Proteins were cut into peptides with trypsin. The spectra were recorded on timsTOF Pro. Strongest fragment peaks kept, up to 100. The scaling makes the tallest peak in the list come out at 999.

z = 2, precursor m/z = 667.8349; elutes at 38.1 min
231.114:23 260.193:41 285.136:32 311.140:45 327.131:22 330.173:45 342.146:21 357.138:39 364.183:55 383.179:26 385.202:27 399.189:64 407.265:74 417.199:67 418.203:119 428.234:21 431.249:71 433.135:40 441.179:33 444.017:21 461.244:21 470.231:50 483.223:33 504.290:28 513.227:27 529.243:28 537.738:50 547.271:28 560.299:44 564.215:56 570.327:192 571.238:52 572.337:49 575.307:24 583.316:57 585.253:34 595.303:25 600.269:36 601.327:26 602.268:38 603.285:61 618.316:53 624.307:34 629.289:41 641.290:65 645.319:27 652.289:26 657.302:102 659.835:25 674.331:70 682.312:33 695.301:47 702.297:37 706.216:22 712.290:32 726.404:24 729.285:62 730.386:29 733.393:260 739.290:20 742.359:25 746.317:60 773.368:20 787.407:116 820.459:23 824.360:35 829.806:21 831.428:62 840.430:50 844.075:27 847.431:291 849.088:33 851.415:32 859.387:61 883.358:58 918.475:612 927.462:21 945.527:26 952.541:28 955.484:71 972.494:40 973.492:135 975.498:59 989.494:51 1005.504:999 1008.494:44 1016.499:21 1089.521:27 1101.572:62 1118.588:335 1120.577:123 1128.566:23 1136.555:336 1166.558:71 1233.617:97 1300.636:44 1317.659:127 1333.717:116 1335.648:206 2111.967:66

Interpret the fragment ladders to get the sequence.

Neutral mass 1333.655 Da (precursor m/z 667.8349, 2+).

We read the y series from the C-terminus, starting from water plus a proton (19.018):
y2 260.193: +241.175 = a gap that could be K + L/I
y3 407.265: +147.072 = F
y4 570.327: +163.062 = Y
y5 733.393: +163.066 = Y
y6 847.431: +114.038 = N
y7 918.475: +71.044 = A
y8 1005.504: +87.029 = S
y9 1118.588: +113.084 = L/I
y10 1233.617: +115.029 = D
From the final y ion to the whole peptide (MH+): 101.05 = T

The b series goes from the N-terminus, and its starting value is a proton (1.007):
b? 417.199: +416.192 = a gap, left open
b? 602.268: +185.069 = a gap that could be A + N, or G + Q

Partial sequence: TDLSANYYF<gap 241.175>. L is written for L/I.

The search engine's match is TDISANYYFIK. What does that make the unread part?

241.175 Da is IK, whose residues add up to 241.179.
Whole peptide: calculated 1333.655 Da, measured 1333.655.

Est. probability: 99%
Peak assignments:
260.193	y2
311.140	int YF
327.131	int YY
399.189	b4-H2O
407.265	y3
417.199	b4
441.179	int NYY
470.231	b5-H2O
570.327	y4
585.253	b6-NH3
602.268	b6
733.393	y5
847.431	y6
918.475	y7
1005.504	y8
1101.572	y9-NH3
1118.588	y9
1233.617	y10